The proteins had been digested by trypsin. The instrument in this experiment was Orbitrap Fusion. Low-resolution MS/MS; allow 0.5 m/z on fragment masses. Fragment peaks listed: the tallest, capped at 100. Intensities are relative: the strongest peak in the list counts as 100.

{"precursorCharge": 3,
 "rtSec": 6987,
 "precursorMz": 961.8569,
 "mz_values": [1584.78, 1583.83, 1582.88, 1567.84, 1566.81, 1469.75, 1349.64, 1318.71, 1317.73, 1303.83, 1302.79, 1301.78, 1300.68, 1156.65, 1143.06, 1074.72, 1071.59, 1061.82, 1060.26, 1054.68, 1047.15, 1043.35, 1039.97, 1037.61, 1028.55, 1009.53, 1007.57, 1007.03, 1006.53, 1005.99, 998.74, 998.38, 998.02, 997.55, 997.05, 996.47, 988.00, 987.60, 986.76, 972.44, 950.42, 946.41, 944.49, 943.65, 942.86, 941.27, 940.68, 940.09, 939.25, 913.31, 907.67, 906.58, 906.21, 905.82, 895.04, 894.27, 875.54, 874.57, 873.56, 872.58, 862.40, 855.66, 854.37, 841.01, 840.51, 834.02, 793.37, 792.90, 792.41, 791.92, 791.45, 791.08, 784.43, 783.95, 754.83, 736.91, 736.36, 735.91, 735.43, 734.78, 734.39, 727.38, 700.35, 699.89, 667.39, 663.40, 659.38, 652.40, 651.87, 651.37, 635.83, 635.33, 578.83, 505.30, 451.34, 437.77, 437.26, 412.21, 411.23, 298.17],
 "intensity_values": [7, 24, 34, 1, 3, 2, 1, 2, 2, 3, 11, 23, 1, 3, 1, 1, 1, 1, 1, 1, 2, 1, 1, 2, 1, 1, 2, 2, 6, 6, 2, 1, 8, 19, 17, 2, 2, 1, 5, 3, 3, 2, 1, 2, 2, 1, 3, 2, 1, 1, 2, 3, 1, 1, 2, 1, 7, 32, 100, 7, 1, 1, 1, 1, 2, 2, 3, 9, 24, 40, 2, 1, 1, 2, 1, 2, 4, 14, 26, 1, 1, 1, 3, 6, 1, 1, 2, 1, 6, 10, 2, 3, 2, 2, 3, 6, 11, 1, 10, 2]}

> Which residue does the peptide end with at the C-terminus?
That is lysine (K).

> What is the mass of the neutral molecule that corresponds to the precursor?
The calculation (m/z − 1.00728) × 3 returns 2882.549 Da.

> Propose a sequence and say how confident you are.
1. [TMTpro]-GTEAAGAM[Oxidation]FLEAIPMSIPPEVK[TMTpro] (prob. 99%)

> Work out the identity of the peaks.
437.26: y5^2, 451.34: y1, 651.37: y9^2, 699.89: b11^2, 735.43: b12^2, 791.92: b13^2, 873.56: y5, 874.57: y5 M+1, 940.68: b16-H2O^2, 986.76: y6, 987.60: y6 M+1, 997.05: b17-H2O^2, 1005.99: b17^2, 1156.65: b9, 1301.78: y9, 1302.79: y9 M+1, 1582.88: b13, 1583.83: b13 M+1

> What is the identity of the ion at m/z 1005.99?
The peak at m/z 1005.99 comes from b17^2, that is, the first 17 residues (GTEAAGAMFLEAIPMSI), charge 2+.

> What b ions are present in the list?
b9, b11, b12, b13 and b17.